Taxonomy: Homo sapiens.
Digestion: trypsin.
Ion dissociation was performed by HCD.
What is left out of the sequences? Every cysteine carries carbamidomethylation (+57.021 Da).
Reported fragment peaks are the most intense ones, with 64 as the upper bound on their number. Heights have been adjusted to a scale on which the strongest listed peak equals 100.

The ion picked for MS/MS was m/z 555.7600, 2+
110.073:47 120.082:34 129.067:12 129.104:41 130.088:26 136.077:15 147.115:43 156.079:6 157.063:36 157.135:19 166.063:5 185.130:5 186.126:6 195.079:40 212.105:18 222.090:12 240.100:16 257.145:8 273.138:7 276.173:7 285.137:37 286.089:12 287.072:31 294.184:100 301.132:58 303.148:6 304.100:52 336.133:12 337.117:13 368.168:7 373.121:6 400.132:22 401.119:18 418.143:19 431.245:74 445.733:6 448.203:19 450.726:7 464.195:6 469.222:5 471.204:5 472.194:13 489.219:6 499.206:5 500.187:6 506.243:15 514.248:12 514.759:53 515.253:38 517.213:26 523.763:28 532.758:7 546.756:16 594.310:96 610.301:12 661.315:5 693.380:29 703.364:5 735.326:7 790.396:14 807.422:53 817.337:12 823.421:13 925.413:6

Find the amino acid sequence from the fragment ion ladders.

Charge 2+ and m/z 555.7600 put the neutral mass of the precursor at 1109.505 Da.

The y ladder begins at 19.018 (water plus a proton) and is read from the C-terminus:
y1 147.115: +128.097 = K
y2 294.184: +147.069 = F
y3 431.245: +137.061 = H
y4 594.310: +163.065 = Y
y5 693.380: +99.070 = V
y6 807.422: +114.042 = N
Gap between the last y ion and the whole peptide (MH+): 303.09 = an open gap

Start at 1.007 (a proton) and follow the b series from the N-terminus:
b? 304.100: +303.093 = an open gap
b? 418.143: +114.043 = N
b? 517.213: +99.070 = V
b? 817.337: +300.124 = a gap (could be H + Y, or N + W, in either order)
From the last b ion to the whole peptide (MH+ - H2O): 275.17 = a gap (could be F + K, in either order)

That gives (303.093 Da)NVYHFK; these steps do not settle the rest.

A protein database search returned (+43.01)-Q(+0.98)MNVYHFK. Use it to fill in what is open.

The gap of 303.093 is (+43.01)-Q(+0.98)M, calculated 303.089.
Whole peptide: calculated 1109.496 Da, measured 1109.505.

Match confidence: 99%
Fragment assignments:
ion	m/z
immonium H	110.073
immonium F	120.082
y1-H2O	129.104
y1-NH3	130.088
immonium Y	136.077
y1	147.115
int. HF-CO	257.145
int. YH-CO	273.138
y2-H2O	276.173
int. HF	285.137
b2-H2O	286.089
b2-NH3	287.072
y2	294.184
int. YH	301.132
b2	304.100
b3-H2O	400.132
b3-NH3	401.119
b3	418.143
y3	431.245
int. YHF	448.203
a4	489.219
b4-H2O	499.206
b4-NH3	500.187
int. NVYH	514.248
b4	517.213
precursor-H2O++	546.756
y4	594.310
y5	693.380
y6-NH3	790.396
y6	807.422
b6	817.337